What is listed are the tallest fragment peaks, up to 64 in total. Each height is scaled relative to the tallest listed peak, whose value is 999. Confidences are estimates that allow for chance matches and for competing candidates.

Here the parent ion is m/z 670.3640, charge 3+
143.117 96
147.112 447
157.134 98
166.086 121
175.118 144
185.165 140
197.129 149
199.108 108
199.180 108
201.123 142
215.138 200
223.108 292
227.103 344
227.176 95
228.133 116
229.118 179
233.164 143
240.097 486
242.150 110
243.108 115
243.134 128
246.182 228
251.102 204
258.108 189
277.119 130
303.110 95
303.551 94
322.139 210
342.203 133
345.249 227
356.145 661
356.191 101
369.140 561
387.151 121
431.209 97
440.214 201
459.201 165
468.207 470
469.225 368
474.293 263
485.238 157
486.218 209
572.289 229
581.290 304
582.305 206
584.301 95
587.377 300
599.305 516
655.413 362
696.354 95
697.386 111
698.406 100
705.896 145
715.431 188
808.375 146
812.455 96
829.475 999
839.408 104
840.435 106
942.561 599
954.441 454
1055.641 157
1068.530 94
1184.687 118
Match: EQEVLPEEILNQLEVVK 0.99
Theoretical neutral mass: 2008.0728 Da
Error: -1.3 ppm
Share of listed intensity explained: 72%
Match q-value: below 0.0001
Organism: Bos taurus
Neutral mass: 2008.070 Da
Fragment annotation:
147.11: y(1)
199.11: internal PE-28
199.18: internal IL-28
201.12: internal EV-28
215.14: internal EI-28
227.10: internal PE
227.18: internal IL
228.13: internal LN
229.12: internal EV
240.10: b(2)-18
242.15: internal QL
243.11: internal NQ
243.13: internal EI
246.18: y(2)
258.11: b(2)
342.20: internal EVL
345.25: y(3)
356.15: internal PEE
356.19: internal LNQ
369.14: b(3)-18
387.15: b(3)
468.21: b(4)-18
474.29: y(4)
485.24: internal NQLE
486.22: b(4)
581.29: b(5)-18
587.38: y(5)
599.31: b(5)
696.35: b(6)
697.39: y(12)-17^2+
698.41: y(6)-17
705.90: y(12)^2+
715.43: y(6)
808.38: b(7)-17
812.46: y(7)-17
829.48: y(7)
942.56: y(8)
954.44: b(8)
1055.64: y(9)
1184.69: y(10)

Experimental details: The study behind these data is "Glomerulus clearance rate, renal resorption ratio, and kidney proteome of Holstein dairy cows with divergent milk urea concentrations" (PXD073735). Taxonomy: Bos taurus. Experimental condition: strain: German Holstein; material: kidney cortex and medulla; medium: total mixed ration, 15% crude protein. The digest was prepared with trypsin. The measurements were made on Q Exactive HF.